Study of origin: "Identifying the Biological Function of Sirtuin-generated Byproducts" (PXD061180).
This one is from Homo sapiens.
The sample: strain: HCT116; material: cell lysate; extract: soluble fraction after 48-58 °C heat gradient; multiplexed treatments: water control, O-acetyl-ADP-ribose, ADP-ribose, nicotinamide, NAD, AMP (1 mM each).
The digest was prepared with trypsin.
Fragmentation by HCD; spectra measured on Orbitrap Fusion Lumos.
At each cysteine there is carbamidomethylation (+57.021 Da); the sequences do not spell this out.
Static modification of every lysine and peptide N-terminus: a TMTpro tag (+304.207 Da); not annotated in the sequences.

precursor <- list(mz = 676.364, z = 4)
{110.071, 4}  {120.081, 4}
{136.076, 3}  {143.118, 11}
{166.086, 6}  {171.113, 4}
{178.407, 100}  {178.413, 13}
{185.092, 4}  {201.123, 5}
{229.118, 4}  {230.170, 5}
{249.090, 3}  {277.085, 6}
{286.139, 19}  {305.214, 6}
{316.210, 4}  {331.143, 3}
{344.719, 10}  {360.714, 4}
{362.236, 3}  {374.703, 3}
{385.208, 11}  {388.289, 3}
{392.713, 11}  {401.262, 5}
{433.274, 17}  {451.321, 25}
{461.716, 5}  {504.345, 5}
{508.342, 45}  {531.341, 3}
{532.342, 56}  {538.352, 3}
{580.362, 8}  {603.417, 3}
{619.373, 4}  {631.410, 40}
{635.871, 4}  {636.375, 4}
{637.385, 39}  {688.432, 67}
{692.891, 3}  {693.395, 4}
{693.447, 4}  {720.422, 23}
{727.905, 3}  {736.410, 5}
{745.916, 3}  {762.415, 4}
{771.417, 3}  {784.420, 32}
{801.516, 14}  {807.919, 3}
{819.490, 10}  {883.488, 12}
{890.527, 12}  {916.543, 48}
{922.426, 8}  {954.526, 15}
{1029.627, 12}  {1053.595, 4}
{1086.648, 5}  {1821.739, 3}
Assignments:
- 143.12: internal AV-CO
- 171.11: internal AV
- 201.12: internal ID-CO
- 229.12: internal ID
- 249.09: internal M(ox)E-CO
- 277.09: internal M(ox)E
- 286.14: internal GID
- 305.21: whole tag
- 331.14: internal CVA
- 360.71: y(4)-CH4SO++
- 362.24: b(1)+
- 385.21: internal VGID
- 392.71: y(4)++
- 433.27: b(2)+
- 451.32: y(1)+
- 504.35: a(3)+
- 508.34: y(2)+
- 532.34: b(3)+
- 603.42: a(4)+
- 619.37: y(3)-H2O+
- 631.41: b(4)+
- 637.39: y(3)+
- 688.43: b(5)+
- 720.42: y(4)-CH4SO+
- 784.42: y(4)+
- 801.52: b(6)+
- 819.49: y(5)-CH4SO+
- 883.49: y(5)+
- 890.53: y(6)-CH4SO+
- 916.54: b(7)+
- 954.53: y(6)+
- 1029.63: b(8)+
- 1053.60: y(7)+
- 1086.65: b(9)+
Leading candidate: GAVVGIDLGTTNSCVAVM(ox)EGK
Match confidence: 99%
Mods: oxidation on M18; Intensity explained: 71%; Backbone bonds with an ion: 16 of 20; Protein match: Stress-70 protein, mitochondrial (HSPA9, P38646); Protein positions: 53-73; Taxon: Homo sapiens; Neutral mass: 2701.427 Da; Residues the ladder does not order: T10-C14